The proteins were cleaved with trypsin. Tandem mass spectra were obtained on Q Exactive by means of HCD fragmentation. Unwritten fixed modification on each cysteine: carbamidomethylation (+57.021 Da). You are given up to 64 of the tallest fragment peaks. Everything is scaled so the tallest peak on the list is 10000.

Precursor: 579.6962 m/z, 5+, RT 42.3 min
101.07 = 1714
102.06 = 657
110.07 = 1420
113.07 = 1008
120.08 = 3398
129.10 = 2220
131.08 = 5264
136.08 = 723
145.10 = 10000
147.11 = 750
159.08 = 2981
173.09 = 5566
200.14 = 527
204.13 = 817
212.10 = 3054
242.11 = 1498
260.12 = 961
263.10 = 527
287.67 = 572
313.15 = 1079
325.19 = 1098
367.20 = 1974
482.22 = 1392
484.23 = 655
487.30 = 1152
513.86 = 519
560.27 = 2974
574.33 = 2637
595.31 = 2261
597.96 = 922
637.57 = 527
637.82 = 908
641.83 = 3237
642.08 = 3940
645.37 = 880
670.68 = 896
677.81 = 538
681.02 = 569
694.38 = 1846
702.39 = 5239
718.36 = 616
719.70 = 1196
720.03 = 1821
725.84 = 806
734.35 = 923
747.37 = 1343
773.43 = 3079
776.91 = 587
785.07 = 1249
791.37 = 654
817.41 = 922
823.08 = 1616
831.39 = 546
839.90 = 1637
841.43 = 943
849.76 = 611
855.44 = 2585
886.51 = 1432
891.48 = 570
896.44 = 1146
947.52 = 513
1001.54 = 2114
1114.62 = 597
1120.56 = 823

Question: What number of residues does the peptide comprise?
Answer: Residue count: 28.

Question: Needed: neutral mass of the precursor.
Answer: Applying (m/z − 1.00728) × 5 yields 2893.445 Da.

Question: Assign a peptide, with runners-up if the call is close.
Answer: TASAPNLAETEKETAEHLDLAGASSRPK (99%)

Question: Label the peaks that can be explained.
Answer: 147.11: y1 | 487.30: y4 | 574.33: y5 | 287.67: y5++ | 645.37: y6 | 702.39: y7 | 773.43: y8 | 886.51: y9 | 1001.54: y10 | 1114.62: y11 | 776.91: y15++ | 841.43: y16++ | 1120.56: y21++ | 747.37: y21+++ | 785.07: y22+++ | 823.08: y23+++ | 173.09: b2 | 260.12: b3 | 129.10: y1-H2O | 242.11: b3-H2O | 313.15: b4-H2O | 145.10: a2 | 131.08: internal AS-CO | 159.08: internal AS | 212.10: internal PN | 325.19: internal PNL | 102.06: immonium E | 110.07: immonium H

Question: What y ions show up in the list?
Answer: y1, y4, y5, y6, y7, y8, y9, y10, y11, y15, y16, y21, y22 and y23.

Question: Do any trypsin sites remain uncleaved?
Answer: It contains 1, located after K12.